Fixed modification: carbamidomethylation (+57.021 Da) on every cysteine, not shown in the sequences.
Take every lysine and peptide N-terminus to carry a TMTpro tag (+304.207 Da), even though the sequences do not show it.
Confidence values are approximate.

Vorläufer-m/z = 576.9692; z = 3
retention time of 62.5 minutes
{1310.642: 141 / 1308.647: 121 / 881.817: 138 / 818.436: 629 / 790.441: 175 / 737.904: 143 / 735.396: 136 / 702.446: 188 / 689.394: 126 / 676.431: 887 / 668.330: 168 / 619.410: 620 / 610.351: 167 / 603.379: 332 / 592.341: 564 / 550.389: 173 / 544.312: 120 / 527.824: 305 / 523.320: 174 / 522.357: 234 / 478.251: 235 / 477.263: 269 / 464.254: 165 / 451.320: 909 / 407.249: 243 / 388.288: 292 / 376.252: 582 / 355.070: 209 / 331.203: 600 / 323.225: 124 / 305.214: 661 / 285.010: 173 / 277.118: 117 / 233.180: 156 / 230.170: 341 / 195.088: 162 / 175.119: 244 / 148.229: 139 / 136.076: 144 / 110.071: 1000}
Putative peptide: AFS(+79.97)PEHGPAK
Confidence: almost certain, 99%
Chemical formula: C63[13C]14H120N15[15N]4O23P; Monoisotopic mass: 1727.8893 Da; Bond coverage: 7 of 9; From protein: Protein shisa-9 (SHISA9, B4DS77); Residues: 335-344; Organism: Homo sapiens
Peak labels: Imm-H at 110.07, y1 at 451.32, y4 at 676.43, tag ion at 305.21, b5-H3PO4 at 818.44, y3 at 619.41, b1 at 376.25, b3-H3PO4 at 592.34, y5++ at 407.25, b6-H3PO4++ at 478.25, y2 at 522.36, b2 at 523.32, y9-H2O++ at 668.33, internal HG at 195.09, b4-H3PO4 at 689.39, prec-H3PO4+++ at 544.31

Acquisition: Taxonomy: Homo sapiens. Conditions of this sample: material: cortical organoids. Proteins were digested with trypsin. Instrument and fragmentation method: Orbitrap Fusion Lumos, HCD.